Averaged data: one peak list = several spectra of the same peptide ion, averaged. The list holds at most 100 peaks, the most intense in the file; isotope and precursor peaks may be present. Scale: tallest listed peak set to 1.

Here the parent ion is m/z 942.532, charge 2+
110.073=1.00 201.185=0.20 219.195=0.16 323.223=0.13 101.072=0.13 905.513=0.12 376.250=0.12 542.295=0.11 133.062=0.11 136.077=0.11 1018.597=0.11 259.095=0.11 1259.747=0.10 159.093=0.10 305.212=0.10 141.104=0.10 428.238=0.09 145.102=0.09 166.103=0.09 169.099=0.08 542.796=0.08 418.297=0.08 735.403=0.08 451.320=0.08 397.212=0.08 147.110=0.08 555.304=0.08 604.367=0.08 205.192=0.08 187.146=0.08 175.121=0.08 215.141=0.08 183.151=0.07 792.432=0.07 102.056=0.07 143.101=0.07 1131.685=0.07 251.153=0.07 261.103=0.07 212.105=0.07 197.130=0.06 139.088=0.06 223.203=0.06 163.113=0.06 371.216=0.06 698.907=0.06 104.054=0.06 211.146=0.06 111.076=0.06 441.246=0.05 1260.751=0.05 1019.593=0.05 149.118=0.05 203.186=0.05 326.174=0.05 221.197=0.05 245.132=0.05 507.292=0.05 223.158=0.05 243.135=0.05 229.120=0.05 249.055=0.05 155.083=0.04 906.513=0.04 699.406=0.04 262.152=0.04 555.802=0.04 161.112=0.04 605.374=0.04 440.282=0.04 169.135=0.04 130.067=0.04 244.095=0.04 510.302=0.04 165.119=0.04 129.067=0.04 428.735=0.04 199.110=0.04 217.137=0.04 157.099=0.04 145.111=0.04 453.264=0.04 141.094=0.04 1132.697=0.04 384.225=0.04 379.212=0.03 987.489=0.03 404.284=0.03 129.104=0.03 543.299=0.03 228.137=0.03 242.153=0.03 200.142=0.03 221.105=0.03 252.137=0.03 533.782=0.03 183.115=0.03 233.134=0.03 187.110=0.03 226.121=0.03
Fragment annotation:
133.062  y1
376.250  b1
507.292  b2
735.403  b4
792.432  b5
905.513  b6
1018.597  b7
1131.685  b8
1259.747  b9
698.907  b10^2+
244.095  y2-H2O
379.212  internal LQH
101.072  immonium Q
102.056  immonium E
104.054  immonium M
110.073  immonium H
305.212  tag ion
111.076  immonium H isotope
699.406  b10^2+ isotope
906.513  b6 isotope
1019.593  b7 isotope
1132.697  b8 isotope
1260.751  b9 isotope
Top candidate: [iTRAQ8plex]-AMLN[Deamidated]GILLQHLLEN
Assignment confidence: 99%
Runners-up: none found
Calculated mass: 1883.0493 Da
Bond coverage: 10 of 13
From protein: DNA-binding transcriptional dual regulator NagC (nagC, P0AF20)
Order taken from the database: L3-N4, L11-E13

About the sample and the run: The sample originates from Escherichia coli. MS2 fragmentation method: HCD.